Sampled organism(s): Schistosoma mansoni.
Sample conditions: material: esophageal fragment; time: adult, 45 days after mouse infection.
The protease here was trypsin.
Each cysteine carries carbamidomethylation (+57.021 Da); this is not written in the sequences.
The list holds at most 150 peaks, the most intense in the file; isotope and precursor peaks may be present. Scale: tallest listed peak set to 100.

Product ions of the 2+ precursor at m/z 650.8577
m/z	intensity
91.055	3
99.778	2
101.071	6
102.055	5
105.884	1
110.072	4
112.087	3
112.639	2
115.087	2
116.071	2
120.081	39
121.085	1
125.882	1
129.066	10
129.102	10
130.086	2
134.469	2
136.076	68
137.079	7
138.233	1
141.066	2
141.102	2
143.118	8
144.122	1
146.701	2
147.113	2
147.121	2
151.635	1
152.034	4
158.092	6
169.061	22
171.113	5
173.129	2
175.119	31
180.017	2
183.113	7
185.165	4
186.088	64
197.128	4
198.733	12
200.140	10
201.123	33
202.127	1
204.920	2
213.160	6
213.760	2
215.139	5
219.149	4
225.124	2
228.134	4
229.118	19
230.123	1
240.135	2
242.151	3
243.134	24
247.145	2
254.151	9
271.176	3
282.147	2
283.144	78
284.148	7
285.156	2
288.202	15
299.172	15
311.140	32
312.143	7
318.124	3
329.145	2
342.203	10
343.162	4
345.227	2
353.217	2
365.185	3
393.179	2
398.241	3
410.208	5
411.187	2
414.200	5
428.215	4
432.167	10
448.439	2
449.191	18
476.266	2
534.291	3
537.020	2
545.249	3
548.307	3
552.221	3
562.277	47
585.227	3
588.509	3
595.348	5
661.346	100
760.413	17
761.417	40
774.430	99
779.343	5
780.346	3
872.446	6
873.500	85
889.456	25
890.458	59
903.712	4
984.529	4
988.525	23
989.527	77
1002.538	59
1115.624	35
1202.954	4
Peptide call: GQLEVLVINCR, probability 0.99
Mods: only the fixed ones
Precursor error: +3.0 ppm
Intensity explained: 52%
Bond coverage: 8 of 10
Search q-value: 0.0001
Neutral mass: 1299.701 Da
Fragment matches:
mz,ion
175.119,y1
449.191,y3
562.277,y4
661.346,y5
774.430,y6
873.500,y7
1002.538,y8
1115.624,y9
186.088,b2
299.172,b3
428.215,b4
318.124,y2-NH3
432.167,y3-NH3
545.249,y4-NH3
984.529,y8-H2O
169.061,b2-NH3
282.147,b3-NH3
410.208,b4-H2O
411.187,b4-NH3
158.092,a2
271.176,a3
185.165,VL-CO internal
200.140,IN-CO internal
201.123,EV-CO internal
213.160,VL internal
215.139,LE-CO internal
225.124,LE-H2O internal
228.134,IN internal
229.118,EV internal
242.151,QL internal
243.134,LE internal
342.203,LEV internal
101.071,Q immonium
102.055,E immonium
112.087,R-NH3 immonium
202.127,EV-CO internal iso1
230.123,EV internal iso1